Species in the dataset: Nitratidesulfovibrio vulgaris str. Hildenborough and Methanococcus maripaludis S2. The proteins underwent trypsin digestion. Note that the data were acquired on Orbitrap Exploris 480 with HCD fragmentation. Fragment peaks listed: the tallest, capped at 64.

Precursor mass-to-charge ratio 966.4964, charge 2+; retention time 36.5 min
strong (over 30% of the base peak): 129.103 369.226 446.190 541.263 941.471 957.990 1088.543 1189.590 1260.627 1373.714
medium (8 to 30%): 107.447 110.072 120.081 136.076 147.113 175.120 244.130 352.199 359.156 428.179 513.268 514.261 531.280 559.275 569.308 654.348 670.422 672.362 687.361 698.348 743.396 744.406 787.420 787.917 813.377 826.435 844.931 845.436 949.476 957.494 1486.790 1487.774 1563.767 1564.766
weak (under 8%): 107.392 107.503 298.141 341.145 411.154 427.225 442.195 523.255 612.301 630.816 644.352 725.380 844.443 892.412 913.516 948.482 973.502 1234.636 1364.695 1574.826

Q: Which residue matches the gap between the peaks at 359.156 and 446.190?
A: The peaks are 87.034 apart, matching serine (S) with residue mass 87.032.

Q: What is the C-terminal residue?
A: The residue is arginine (R).

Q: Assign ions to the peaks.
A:
175.120,y1 +R
369.226,y3 +PP
569.308,y5 +AE
698.348,y6 +E
813.377,y7 +D
941.471,y8 +K
1088.543,y9 +F
1189.590,y10 +T
1260.627,y11 +A
630.816,y11^2
1373.714,y12 +I
687.361,y12^2
1486.790,y13 +I
787.420,y14^2 +S
844.931,y15^2 +D
244.130,b3 +SGV
359.156,b4 +D
446.190,b5 +S
559.275,b6 +I
672.362,b7 +I
743.396,b8 +A
844.443,b9 +T
1234.636,b12 +FKD
1563.767,b15 +EAE
352.199,y3-NH3
341.145,b4-H2O
428.179,b5-H2O
541.263,b6-H2O
654.348,b7-H2O
725.380,b8-H2O
826.435,b9-H2O
973.502,b10-H2O
531.280,a6
957.494,precursor-H2O^2
298.141,internal-AEP
120.081,immonium F
787.917,y14^2+i
845.436,y15^2+i
957.990,precursor-H2O^2+i
1564.766,b15+i

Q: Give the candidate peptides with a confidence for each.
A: SGVDSIIATFKDEAEPPR
Posterior probability: 99%

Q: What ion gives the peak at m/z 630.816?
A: It is y11^2 at m/z 630.816: the last 11 residues (ATFKDEAEPPR), charge 2+.

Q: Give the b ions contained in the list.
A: b3, b4, b5, b6, b7, b8, b9, b12 and b15.

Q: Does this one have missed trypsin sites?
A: 1; cleavage was missed after K11.

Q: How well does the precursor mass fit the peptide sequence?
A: Since the calculated m/z is 966.4891, the error works out to +7.6 ppm.